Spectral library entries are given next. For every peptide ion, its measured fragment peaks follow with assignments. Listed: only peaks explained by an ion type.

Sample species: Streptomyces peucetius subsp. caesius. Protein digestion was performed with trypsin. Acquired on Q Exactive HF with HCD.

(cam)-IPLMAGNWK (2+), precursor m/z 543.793
84.081 7 imm K-NH3
86.097 67 imm L/I
129.102 9 y1-H2O+
130.087 3 y1-NH3+
143.118 100 a1+
147.113 6 y1+
159.092 7 imm W
333.193 5 y2+
447.231 3 y3+
458.738 6 y8++
504.257 9 y4+
575.294 11 y5+
706.331 22 y6+
819.424 9 y7+
916.472 20 y8+
Assignment confidence: 90%

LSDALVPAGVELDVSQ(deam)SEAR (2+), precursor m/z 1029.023
157.134 2 internal AL-CO
169.098 3 internal PA
175.119 5 y1+
185.129 6 internal AL
185.165 3 internal LV-CO
187.071 2 internal DA
213.160 4 internal LV
226.119 3 internal PAG
246.155 6 y2+
256.091 2 internal SDA-H2O
274.103 16 internal SDA
284.198 7 internal ALV
298.142 3 b3-H2O+
300.156 8 internal DAL
316.150 9 b3+
325.187 2 internal VPAG
359.192 8 a4+
369.175 6 b4-H2O+
387.187 29 b4+
399.224 4 internal DALV
462.231 4 y4+
472.277 8 a5+
482.262 5 b5-H2O+
500.271 14 b5+
581.330 2 b6-H2O+
599.341 2 b6+
678.299 3 y6+
729.853 4 y14++
777.375 12 y7+
892.391 4 y8+
1005.474 5 y9+
1134.521 6 y10+
1290.615 7 y12+
1361.652 4 y13+
1440.681 5 y14-H2O+
1458.707 100 y14+
1557.764 7 y15+
Assignment confidence: 95%

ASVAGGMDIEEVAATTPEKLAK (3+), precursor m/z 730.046
159.076 21 b2+
159.113 19 internal SV-CO
171.113 12 internal VA
186.087 6 internal AGG
187.108 15 internal SV
201.124 12 y2-NH3+
218.149 8 y2+
227.102 6 internal PE
229.118 7 internal DI
240.135 100 b3-H2O+
243.134 7 internal IE
246.089 9 internal GGM
247.075 6 internal MD
258.145 38 b3+
301.188 6 a4+
304.097 11 internal GMD
311.172 8 b4-H2O+
329.182 6 b4+
331.233 8 y3+
355.197 20 internal PEK
358.160 11 internal DIE
361.116 25 internal GGMD
459.332 14 y4+
487.203 8 internal DIEE
539.323 12 internal PEKLA
685.424 53 y6+
741.418 6 y14-H2O++
786.469 21 y7+
807.937 8 y15++
887.520 29 y8+
930.470 18 y18++
957.482 7 y19-NH3++
958.560 41 y9+
965.993 23 y19++
1029.594 83 y10+
1128.665 34 y11+
1257.710 22 y12+
1386.759 32 y13+
Assignment confidence: 99%

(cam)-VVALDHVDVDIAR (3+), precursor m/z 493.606
110.072 23 imm H
129.102 100 a1+
143.118 6 internal VA-CO
157.134 11 internal AL-CO
158.093 5 y1-NH3+
171.113 7 internal VA
175.119 28 y1+
185.128 5 internal AL
209.140 6 internal HV-CO
225.099 5 internal DH-CO
228.171 31 a2+
229.120 4 y4-NH3++
237.133 4 internal HV
246.155 6 y2+
253.093 13 internal DH
256.166 5 b2+
352.161 5 internal DHV
359.240 21 y3+
366.175 4 internal LDH
437.212 6 internal ALDH
462.749 14 y8++
474.268 5 y4+
520.260 8 y9++
573.334 14 y5+
603.315 3 y11-H2O++
612.324 14 y11++
661.862 4 y12++
688.362 32 y6+
787.433 25 y7+
924.487 8 y8+
1039.513 7 y9+
Assignment confidence: 85%

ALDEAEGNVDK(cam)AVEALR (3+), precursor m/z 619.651
157.134 100 a2+
158.093 7 y1-NH3+
171.113 5 internal AV
173.093 7 internal EA-CO
175.119 38 y1+
185.129 33 b2+
187.071 6 internal EG
201.088 16 internal EA
201.123 10 internal LD-CO
217.082 19 internal DE-CO
229.118 12 internal LD
245.077 39 internal DE
258.109 5 internal AEG
288.204 30 y2+
300.155 17 b3+
316.114 16 internal DEA
359.240 20 y3+
422.256 5 y7++
488.283 28 y4+
587.354 27 y5+
614.835 17 y11++
658.392 36 y6+
679.357 12 y12++
714.879 13 y13++
836.906 9 y15++
843.508 18 y7+
958.536 29 y8+
1057.599 13 y9+
1211.627 5 y11-NH3+
1228.669 17 y11+
Assignment confidence: 90%